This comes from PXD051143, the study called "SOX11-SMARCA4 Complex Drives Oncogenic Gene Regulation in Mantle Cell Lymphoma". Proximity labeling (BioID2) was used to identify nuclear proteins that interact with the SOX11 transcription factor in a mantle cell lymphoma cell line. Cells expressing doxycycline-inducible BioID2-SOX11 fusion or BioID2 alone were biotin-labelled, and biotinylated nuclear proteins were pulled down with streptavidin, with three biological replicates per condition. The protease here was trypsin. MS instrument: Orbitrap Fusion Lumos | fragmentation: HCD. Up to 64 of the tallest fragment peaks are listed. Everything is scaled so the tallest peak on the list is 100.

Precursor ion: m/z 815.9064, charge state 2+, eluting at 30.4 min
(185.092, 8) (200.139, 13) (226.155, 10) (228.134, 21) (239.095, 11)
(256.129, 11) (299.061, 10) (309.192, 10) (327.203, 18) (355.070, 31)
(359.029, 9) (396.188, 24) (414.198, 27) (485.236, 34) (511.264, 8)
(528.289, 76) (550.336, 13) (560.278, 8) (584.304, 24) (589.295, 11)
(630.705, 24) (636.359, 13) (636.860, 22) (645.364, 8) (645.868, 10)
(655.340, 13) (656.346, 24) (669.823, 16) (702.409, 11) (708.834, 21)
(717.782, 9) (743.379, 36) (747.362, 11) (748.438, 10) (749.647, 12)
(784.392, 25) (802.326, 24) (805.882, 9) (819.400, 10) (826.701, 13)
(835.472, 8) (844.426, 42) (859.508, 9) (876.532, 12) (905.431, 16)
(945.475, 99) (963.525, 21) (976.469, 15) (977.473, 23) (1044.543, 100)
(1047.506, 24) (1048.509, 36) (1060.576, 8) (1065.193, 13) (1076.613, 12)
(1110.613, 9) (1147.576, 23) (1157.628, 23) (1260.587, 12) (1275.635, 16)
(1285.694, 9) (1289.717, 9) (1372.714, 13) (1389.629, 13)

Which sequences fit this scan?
{"[+42.0106]-AAATGAVAASAASGQAEGK": 0.99}

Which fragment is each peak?
b6 485.236 | b5 414.198 | y12 1047.506 | b5-H2O 396.188 | b7 584.304 | a3 228.134 | y10 905.431 | y11 976.469 | b8 655.340 | y6 589.295 | y8 747.362 | b3 256.129 | b2 185.092
Apparently also in the isolation window: QVVPKPINPTSQIVTTSQPQQR, 3+, precursor 816.12. Ions: b3 327.203 | y4 528.289 | y5 656.346 | y6 743.379 | y7 844.426 | b8 876.532 | y8 945.475 | y9 1044.543 | y10 1157.628 | b12 1289.717 | y12 1372.714